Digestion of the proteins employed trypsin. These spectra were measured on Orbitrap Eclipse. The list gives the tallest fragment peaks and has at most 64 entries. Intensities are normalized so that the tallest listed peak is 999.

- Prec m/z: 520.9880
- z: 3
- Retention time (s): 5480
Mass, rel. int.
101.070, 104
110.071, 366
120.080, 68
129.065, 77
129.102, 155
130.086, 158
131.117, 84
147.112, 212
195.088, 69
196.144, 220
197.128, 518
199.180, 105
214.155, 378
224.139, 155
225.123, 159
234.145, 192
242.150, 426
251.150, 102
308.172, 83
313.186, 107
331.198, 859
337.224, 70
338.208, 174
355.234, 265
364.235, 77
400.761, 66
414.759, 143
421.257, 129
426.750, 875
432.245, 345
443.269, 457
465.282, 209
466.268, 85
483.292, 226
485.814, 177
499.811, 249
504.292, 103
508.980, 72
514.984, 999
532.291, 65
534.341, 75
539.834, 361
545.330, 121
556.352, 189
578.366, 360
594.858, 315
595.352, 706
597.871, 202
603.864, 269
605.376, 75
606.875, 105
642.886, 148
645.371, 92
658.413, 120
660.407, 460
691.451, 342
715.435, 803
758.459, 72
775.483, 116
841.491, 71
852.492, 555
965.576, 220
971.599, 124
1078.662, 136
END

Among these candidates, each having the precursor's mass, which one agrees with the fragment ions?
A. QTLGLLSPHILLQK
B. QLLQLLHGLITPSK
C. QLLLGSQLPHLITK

QLLQLLHGLITPSK, option B.

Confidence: 0.99
Fragment annotation:
a1: 101.070
imm(H): 110.071
y1-H2O: 129.102
y1-NH3: 130.086
y1: 147.112
internal-HG: 195.088
a2: 214.155
b2-H2O: 224.139
b2-NH3: 225.123
y2: 234.145
b2: 242.150
internal-LH: 251.150
internal-LHG: 308.172
y3-H2O: 313.186
y3: 331.198
b3-H2O: 337.224
b3-NH3: 338.208
b3: 355.234
internal-LLH: 364.235
b7-H2O^2+: 414.759
internal-LLHG: 421.257
y8^2+: 426.750
y4: 432.245
b8-H2O^2+: 443.269
b4-H2O: 465.282
b4-NH3: 466.268
b4: 483.292
b9-H2O^2+: 499.811
prec-H2O^3+: 514.984
y10^2+: 539.834
y5: 545.330
b10-H2O^2+: 556.352
b5-H2O: 578.366
y11-H2O^2+: 594.858
y11-NH3^2+: 595.352
y11^2+: 603.864
b11-H2O^2+: 606.875
y6: 658.413
y12^2+: 660.407
b6-H2O: 691.451
y7: 715.435
y8: 852.492
y9: 965.576
y10: 1078.662